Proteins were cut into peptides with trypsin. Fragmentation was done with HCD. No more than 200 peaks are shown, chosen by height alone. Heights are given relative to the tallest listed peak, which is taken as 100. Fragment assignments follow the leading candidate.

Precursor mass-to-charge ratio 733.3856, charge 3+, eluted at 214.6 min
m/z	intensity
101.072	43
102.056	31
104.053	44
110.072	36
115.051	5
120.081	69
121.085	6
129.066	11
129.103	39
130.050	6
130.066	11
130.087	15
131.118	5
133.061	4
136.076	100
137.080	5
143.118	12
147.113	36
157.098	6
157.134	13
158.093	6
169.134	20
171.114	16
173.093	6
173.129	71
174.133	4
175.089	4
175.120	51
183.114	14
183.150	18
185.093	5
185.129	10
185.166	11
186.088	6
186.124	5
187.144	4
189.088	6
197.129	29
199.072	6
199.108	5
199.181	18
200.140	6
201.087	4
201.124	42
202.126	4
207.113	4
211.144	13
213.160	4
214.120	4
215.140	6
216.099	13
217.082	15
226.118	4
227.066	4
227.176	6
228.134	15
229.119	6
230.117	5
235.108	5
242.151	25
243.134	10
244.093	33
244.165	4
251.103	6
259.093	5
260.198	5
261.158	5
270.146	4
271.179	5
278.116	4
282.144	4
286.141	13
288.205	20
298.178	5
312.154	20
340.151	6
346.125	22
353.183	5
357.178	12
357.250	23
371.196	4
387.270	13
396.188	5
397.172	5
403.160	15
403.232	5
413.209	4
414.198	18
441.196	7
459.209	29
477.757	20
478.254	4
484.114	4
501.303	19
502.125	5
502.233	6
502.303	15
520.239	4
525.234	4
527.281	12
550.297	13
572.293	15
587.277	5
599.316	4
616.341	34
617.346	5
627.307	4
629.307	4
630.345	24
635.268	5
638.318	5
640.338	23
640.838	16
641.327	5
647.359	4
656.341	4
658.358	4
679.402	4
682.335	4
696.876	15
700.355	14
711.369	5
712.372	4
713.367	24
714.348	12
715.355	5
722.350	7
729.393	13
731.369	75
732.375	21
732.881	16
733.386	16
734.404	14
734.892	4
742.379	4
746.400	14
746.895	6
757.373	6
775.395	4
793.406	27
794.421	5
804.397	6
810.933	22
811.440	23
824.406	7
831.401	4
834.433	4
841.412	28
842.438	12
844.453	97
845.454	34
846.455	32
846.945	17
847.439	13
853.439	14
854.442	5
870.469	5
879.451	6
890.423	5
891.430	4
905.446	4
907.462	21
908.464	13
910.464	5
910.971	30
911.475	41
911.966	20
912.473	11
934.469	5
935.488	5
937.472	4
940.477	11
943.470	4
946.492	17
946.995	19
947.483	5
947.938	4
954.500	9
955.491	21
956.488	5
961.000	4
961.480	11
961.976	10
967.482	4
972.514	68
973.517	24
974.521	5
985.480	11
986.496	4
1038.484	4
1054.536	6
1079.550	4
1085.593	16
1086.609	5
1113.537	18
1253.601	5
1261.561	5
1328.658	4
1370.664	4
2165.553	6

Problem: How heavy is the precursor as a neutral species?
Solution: A neutral mass of 2197.135 Da follows from (m/z − 1.00728) × 3.

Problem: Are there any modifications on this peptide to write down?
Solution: No modifications to list.

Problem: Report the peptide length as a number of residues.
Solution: Residues: 19.

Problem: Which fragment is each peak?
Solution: 844.453 is y7, 731.369 is y6, 173.129 is a2, 972.514 is y8, 175.120 is y1, 101.072 is Imm-Q, 201.124 is b2, 845.454 is y7+i, 616.341 is y5, 846.455 is y7+2i, 102.056 is Imm-E, 459.209 is b4, 973.517 is y8+i, 713.367 is y6-H2O, 346.125 is int(SEE), 732.375 is y6+i, 955.491 is y8-NH3, 312.154 is b3-H2O, 288.205 is y2, 477.757 is y8-H2O(2+), 414.198 is int(QGLD), 1113.537 is b10, 1085.593 is y9, 733.386 is parent(3+), 572.293 is b5, 183.114 is b2-H2O, 853.439 is b8-NH3, 700.355 is b6, 387.270 is y3, 286.141 is int(GLD), 357.178 is y6-H2O(2+), 714.348 is y6-NH3, 985.480 is b9, 954.500 is y8-H2O, 441.196 is b4-H2O, 757.373 is b7, 158.093 is y1-NH3, 353.183 is int(ELQ-H2O), 715.355 is y6-NH3+i, 854.442 is b8-NH3+i, 974.521 is y8+2i, 956.488 is y8-NH3+i, 271.179 is y2-NH3, 870.469 is b8, 617.346 is y5+i, 656.341 is y11-NH3(2+), 174.133 is a2+i, 478.254 is y8-H2O(2+)+i, 371.196 is int(ELQ), 967.482 is b9-H2O, 682.335 is b6-H2O, 599.316 is y5-NH3, 202.126 is b2+i

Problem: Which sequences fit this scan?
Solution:
- LSEELQGLDQLQLDNDVLR: 0.99

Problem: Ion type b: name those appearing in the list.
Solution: b2, b4, b5, b6, b7, b8, b9 and b10.

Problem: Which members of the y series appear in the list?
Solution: y1, y2, y3, y5, y6, y7, y8 and y9.

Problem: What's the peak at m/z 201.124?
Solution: The ion at m/z 201.124 is b2, corresponding to the first 2 residues (LS), charge 1+.

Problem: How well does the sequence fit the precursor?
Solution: The calculated m/z comes out at 733.3815, for an error of +5.6 ppm.